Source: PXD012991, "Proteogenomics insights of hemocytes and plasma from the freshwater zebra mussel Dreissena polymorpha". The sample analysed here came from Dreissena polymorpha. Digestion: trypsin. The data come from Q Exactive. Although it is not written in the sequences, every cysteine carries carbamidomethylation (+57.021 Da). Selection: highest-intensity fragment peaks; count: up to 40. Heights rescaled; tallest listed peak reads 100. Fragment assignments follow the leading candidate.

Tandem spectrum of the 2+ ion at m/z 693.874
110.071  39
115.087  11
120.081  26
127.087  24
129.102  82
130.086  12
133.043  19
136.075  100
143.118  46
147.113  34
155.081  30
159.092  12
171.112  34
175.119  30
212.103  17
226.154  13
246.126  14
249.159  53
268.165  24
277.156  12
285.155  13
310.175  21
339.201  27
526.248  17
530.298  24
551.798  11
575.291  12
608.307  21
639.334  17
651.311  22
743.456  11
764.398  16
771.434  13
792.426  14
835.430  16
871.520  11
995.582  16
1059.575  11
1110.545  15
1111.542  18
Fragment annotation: 129.102 is y1-H2O, 130.086 is y1-NH3, 143.118 is a2, 147.113 is y1, 171.112 is b2, 268.165 is PGL internal, 285.155 is b3, 339.201 is PGLA internal, 551.798 is y10 2+, 651.311 is y5, 764.398 is y6, 771.434 is y7-CH4SO, 835.430 is y7
Plausible peptides:
1) GLNPGLAIGEM(+15.99)K(+43.01)K	moderate, 80%
Neutral mass: 1385.733 Da